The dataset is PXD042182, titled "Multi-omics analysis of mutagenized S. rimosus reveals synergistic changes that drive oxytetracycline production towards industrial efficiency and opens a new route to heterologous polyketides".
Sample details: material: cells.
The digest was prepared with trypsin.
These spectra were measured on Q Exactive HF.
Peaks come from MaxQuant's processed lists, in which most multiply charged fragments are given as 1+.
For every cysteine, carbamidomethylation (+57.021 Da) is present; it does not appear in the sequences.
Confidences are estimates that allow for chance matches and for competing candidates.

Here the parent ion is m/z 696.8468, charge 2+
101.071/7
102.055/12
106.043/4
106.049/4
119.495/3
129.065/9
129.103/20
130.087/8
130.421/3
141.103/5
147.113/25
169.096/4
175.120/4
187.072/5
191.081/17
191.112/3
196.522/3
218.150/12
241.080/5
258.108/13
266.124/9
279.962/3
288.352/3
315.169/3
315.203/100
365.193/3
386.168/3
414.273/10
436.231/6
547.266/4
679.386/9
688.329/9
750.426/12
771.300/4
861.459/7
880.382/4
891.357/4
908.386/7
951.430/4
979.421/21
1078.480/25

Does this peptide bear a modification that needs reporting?
No reportable modification.

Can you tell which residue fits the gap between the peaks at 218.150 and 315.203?
They sit 97.053 apart, and that matches proline (P) (residue mass 97.053).

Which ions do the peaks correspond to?
101.071 a2
102.055 imm E
129.065 b2
129.103 y1-H2O
130.087 y1-NH3
141.103 int(PA-CO)
147.113 y1
169.096 int(PA)
187.072 int(GE)
218.150 y2
258.108 b3
266.124 int(AGH)
315.203 y3
365.193 int(GHAV)
386.168 int(EQQ)
414.273 y4
679.386 y7
688.329 precursor-NH3++
750.426 y8
861.459 y9-NH3
891.357 b9-NH3
908.386 b9
951.430 a10
979.421 b10
1078.480 b11

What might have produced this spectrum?
AGEEQQAGHAVPAK
Probability correct: 99%

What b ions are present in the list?
b2, b3, b9, b10 and b11.

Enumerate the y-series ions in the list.
y1, y2, y3, y4, y7 and y8.

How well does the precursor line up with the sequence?
The error is -0.2 ppm relative to the theoretical m/z of 696.8469.

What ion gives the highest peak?
m/z 315.203, ion y3, the last 3 residues (PAK), charge 1+.